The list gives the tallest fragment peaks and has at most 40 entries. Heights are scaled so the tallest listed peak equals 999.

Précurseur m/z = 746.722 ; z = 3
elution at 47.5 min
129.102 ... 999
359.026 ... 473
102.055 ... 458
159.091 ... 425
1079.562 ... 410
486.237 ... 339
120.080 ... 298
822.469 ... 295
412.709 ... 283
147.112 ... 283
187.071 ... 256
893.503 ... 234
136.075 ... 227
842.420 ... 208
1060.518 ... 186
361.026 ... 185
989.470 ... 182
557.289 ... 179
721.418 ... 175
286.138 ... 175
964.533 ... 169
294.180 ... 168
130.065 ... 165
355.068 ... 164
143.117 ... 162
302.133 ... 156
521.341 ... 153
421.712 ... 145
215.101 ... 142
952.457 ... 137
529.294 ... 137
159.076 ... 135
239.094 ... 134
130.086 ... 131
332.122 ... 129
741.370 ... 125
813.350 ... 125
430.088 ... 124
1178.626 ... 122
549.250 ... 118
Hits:
1) [Formyl]-TLKGETTTEAVDAATAEKVFK (prob. 45%)
2) TLKGET[Formyl]TTEAVDAATAEKVFK (prob. 15%)
3) TLKGETT[Formyl]TEAVDAATAEKVFK (prob. 15%)
4) T[Formyl]LKGETTTEAVDAATAEKVFK (prob. 10%)
Same sequence; the site is what is uncertain.
Precursor neutral mass: 2237.144 Da
Assignments, taking the likeliest candidate: a1+ at 102.055 | imm(F) at 120.080 | y1-H2O+ at 129.102 | y1-NH3+ at 130.086 | y1+ at 147.112 | int. GE-CO at 159.076 | int. GE at 187.071 | int. VD at 215.101 | int. AVD at 286.138 | y2+ at 294.180 | int. TEA at 302.133 | b8-H2O++ at 421.712 | b9-H2O++ at 486.237 | y4+ at 521.341 | a5+ at 529.294 | b5+ at 557.289 | y6+ at 721.418 | b7-H2O+ at 741.370 | y7+ at 822.469 | b8-H2O+ at 842.420 | y8+ at 893.503 | y9+ at 964.533 | b9+ at 989.470 | b10+ at 1060.518 | y10+ at 1079.562 | y11+ at 1178.626

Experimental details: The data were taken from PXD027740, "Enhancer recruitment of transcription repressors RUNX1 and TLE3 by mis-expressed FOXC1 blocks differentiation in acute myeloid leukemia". The sample derives from Homo sapiens. Experimental condition: strain: Fujioka; material: cultured cells, crosslinked nuclear lysate; clinical group: acute myeloid leukemia; treatment: IgG isotype control pull-down; extract: RIME immunoprecipitate. Digestion enzyme: trypsin. Instrument: Q Exactive; fragmentation: HCD.